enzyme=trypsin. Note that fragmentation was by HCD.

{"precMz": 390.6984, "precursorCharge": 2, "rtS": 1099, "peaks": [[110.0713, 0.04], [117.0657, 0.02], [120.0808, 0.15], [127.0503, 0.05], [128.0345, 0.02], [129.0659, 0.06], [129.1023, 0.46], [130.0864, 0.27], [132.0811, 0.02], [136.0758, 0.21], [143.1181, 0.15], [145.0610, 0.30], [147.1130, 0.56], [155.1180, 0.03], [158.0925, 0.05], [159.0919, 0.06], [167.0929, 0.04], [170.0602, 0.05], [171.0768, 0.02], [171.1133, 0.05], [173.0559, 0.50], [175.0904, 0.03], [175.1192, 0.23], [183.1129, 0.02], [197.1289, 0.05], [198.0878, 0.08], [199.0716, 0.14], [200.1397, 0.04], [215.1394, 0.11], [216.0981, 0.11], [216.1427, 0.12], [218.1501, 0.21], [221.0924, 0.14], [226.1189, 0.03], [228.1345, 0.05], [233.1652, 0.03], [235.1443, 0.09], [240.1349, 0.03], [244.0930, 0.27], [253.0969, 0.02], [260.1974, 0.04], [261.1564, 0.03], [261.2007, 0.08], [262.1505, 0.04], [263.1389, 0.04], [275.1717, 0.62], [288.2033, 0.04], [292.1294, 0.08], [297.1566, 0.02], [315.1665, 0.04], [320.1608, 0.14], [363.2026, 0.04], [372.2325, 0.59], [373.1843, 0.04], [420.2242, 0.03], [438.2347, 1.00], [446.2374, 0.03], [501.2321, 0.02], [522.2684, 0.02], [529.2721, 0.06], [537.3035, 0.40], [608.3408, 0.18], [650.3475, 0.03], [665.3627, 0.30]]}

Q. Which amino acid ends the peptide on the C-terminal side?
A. The residue is lysine (K).

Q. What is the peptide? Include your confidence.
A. N[Deamidated]GAVYGAK - confident, 99%

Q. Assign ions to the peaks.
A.
mz,ion
438.23,y4
275.17,y3
147.11,y1
173.06,b2
129.10,y1-H2O
537.30,y5
145.06,a2
665.36,y7
244.09,b3
130.09,y1-NH3
136.08,imm. Y
218.15,y2
608.34,y6
143.12,internal-AV-CO
320.16,internal-VYG
221.09,internal-YG
216.10,a3
235.14,internal-VY-CO
292.13,internal-YGA
129.07,internal-GA
228.13,internal-GAV
171.11,internal-AV
200.14,y2-H2O
263.14,internal-VY
420.22,y4-H2O

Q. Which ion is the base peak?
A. The peak at m/z 438.2347 is y4: the last 4 residues (YGAK), charge 1+.

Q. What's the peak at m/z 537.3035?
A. The peak at m/z 537.3035 is y5: the last 5 residues (VYGAK), charge 1+.

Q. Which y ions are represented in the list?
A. y1, y2, y3, y4, y5, y6 and y7.

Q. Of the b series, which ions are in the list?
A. b2 and b3.